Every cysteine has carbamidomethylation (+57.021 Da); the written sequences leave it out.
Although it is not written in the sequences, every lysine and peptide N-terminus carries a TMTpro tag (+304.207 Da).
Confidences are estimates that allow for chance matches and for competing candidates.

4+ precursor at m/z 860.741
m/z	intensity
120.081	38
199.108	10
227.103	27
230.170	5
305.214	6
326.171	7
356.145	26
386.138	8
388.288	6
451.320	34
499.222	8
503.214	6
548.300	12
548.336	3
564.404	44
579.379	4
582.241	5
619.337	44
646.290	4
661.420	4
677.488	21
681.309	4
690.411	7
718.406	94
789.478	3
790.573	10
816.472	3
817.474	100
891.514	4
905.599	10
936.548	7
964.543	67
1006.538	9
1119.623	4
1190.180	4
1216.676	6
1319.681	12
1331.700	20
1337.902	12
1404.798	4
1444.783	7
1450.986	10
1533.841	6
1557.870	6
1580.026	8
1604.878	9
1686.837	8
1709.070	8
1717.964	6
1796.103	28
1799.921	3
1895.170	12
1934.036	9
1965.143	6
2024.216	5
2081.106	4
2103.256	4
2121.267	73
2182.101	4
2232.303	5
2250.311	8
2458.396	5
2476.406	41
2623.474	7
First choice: NEAVVFPEEPEVSEELKDLILK, confident, 99%
PTMs: only the fixed ones
Chemical formula: C138[13C]21H258N28[15N]6O48
Explained intensity: 84%
Cleavages seen: 20 of 21
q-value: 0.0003
Protein match: Calcium/calmodulin-dependent protein kinase kinase 1 (Camkk1, P97756)
Taxon: Rattus norvegicus
Precursor neutral mass: 3438.935 Da
Annotation:
817.474 b5
718.406 b4
2121.267 y13
964.543 b6
564.404 y2
619.337 b3
2476.406 y16
120.081 F immonium
451.320 y1
1796.103 y10
227.103 int(PE)
356.145 int(PEE)
677.488 y3
1337.902 y6
548.300 b2
1319.681 b9
1895.170 y11
905.599 y5
790.573 y4
199.108 int(PE-CO)
1450.986 y7
2250.311 y14
1709.070 y9
1580.026 y8
936.548 a6
326.171 int(PEV)
2623.474 y17
690.411 a4
305.214 whole tag
503.214 int(FPEE)
2458.396 y16-H2O
582.241 int(PEEPE)
2024.216 y12
2232.303 y14-H2O
661.420 int(LKD)
2103.256 y13-H2O
1190.180 y15^2
681.309 int(PEEPEV)
548.336 int(KD)
789.478 a5

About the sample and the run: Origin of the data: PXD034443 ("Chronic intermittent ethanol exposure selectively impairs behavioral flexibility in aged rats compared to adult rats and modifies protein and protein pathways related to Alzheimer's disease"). The sample material stems from Rattus norvegicus. The sample: material: hippocampus; time: young adult (8 weeks old at start); tmt mix: ethanol gavage and water gavage rats; fraction: 20. Digest: trypsin. Which instrument? Q Exactive HF.